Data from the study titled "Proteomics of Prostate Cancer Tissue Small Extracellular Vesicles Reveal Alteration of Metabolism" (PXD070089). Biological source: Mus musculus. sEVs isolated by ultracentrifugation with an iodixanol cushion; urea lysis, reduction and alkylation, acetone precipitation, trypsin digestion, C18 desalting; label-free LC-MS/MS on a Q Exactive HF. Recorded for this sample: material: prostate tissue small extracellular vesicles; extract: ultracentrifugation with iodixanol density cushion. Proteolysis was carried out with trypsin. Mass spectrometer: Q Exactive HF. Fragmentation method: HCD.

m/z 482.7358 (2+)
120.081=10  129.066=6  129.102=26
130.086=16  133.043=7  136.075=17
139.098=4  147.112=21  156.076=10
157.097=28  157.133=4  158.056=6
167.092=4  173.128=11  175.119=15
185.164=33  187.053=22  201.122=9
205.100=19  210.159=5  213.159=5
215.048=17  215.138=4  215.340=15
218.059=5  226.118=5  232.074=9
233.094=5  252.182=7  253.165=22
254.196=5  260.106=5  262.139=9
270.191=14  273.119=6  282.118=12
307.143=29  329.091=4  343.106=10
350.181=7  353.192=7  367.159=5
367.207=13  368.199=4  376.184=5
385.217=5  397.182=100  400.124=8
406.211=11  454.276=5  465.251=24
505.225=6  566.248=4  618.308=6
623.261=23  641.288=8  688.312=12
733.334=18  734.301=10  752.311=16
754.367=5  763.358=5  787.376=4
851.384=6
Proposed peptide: LVDVM[Oxidation]EDK 0.70
Fragment annotation:
129.102  y1-H2O
130.086  y1-NH3
147.112  y1
185.164  a2
213.159  b2
262.139  y2
688.312  y6-CH4SO
734.301  y6-H2O
752.311  y6
787.376  y7-CH4SO
851.384  y7